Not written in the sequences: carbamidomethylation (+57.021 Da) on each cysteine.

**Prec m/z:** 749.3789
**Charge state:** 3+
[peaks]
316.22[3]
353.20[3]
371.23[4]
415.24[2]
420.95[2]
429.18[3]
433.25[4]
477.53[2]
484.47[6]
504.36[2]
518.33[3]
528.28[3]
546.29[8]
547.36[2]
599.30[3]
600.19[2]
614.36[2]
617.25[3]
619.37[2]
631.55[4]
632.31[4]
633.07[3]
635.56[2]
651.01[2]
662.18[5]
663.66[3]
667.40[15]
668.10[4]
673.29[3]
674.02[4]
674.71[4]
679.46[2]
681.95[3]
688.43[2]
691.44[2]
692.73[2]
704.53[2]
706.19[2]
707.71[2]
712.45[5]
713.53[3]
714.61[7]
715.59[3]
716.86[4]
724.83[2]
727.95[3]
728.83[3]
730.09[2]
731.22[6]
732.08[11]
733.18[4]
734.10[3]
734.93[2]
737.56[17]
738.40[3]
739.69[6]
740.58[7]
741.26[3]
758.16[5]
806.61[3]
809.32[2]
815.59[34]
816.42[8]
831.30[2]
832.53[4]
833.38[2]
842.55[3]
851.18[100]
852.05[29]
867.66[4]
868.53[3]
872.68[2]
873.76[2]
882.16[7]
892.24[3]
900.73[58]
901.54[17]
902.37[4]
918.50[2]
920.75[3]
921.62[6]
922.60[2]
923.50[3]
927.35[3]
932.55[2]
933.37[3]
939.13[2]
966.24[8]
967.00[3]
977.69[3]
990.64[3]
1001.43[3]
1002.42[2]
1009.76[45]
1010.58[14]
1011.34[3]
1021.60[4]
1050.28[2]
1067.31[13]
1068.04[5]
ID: IDSMVADSTEDEIKEVLVPR
Assignment confidence: 0.99
Elemental formula: C95H160N24O36S
Calculated mass: 2245.1148 Da
Error: +0.0 ppm
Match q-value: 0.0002
Source protein: Uncharacterized protein (KP509_30G063000, A0A8T2R315)
Protein's organism: Ceratopteris richardii
Measured neutral mass: 2245.115 Da
Order taken from the database: S8-K14, E15-L17, V18-R20
Assignments: 371.23 y3+ | 712.45 y6+ | 815.59 y14++ | 851.18 y15++ | 900.73 y16++ | 966.24 y17++ | 1009.76 y18++ | 1067.31 y19++ | 316.22 b3+ | 546.29 b5+ | 617.25 b6+ | 732.08 b7+ | 547.36 b5+ 13C | 713.53 y6+ 13C | 733.18 b7+ 13C

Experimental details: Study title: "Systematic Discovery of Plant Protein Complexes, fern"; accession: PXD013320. In terms of species, the sample is from Ceratopteris richardii. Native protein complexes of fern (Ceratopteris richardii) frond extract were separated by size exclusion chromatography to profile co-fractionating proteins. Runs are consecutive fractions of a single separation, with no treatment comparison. Experimental condition: run type: fraction series; material: frond extract; extract: native extract, size exclusion chromatography. The proteins were cleaved with trypsin. Analysis was carried out on Orbitrap Fusion. Fragments were measured at unit resolution, so match them within 0.5 m/z.